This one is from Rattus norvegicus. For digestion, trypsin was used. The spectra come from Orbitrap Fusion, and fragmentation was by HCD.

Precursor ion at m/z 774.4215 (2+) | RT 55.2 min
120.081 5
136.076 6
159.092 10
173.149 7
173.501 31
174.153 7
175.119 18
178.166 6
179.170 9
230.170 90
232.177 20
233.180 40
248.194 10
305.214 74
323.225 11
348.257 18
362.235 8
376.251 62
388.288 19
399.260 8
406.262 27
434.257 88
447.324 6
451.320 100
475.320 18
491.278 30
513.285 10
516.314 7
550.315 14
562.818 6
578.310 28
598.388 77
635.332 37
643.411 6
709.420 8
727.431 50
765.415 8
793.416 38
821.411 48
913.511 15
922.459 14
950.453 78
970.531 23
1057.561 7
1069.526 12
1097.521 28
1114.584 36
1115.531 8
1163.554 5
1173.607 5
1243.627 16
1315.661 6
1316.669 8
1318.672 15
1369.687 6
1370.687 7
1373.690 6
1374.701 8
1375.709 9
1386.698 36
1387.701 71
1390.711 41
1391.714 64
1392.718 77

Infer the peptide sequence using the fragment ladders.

Precursor (2+) at m/z 774.4215: neutral mass 1546.828 Da.

Stepping through the y ions from the C-terminus, beginning from water plus a proton (19.018):
y1 451.320: +432.302 = K(+304.21)
y2 598.388: +147.068 = F
y3 727.431: +129.043 = E
y4 913.511: +186.080 = W
y5 970.531: +57.020 = G
y6 1057.561: +87.030 = S
y7 1114.584: +57.023 = G
MH+ minus the last y ion: 433.25 = E with the terminal +304.21

b ions, from the N-terminus, starting at a proton (1.007):
b1 434.257: +433.250 = E with the terminal +304.21
b2 491.278: +57.021 = G
b3 578.310: +87.032 = S
b4 635.332: +57.022 = G
b5 821.411: +186.079 = W
b6 950.453: +129.042 = E
b7 1097.521: +147.068 = F
(MH+ - H2O) less the final b ion: 432.30 = K(+304.21)

Answer: the peptide is (tmtpro)-EGSGWEFK(tmtpro), with calculated mass 1546.828 Da.

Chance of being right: 99%
Peak assignments:
F immonium	120.08
W immonium	159.09
cleaved tag	305.21
a1	406.26
b1	434.26
y1	451.32
b2	491.28
a3	550.32
b3	578.31
y2	598.39
b4	635.33
y3-H2O	709.42
y3	727.43
parent-H2O++	765.42
a5	793.42
b5	821.41
y4	913.51
a6	922.46
b6	950.45
y5	970.53
y6	1057.56
a7	1069.53
b7	1097.52
y7	1114.58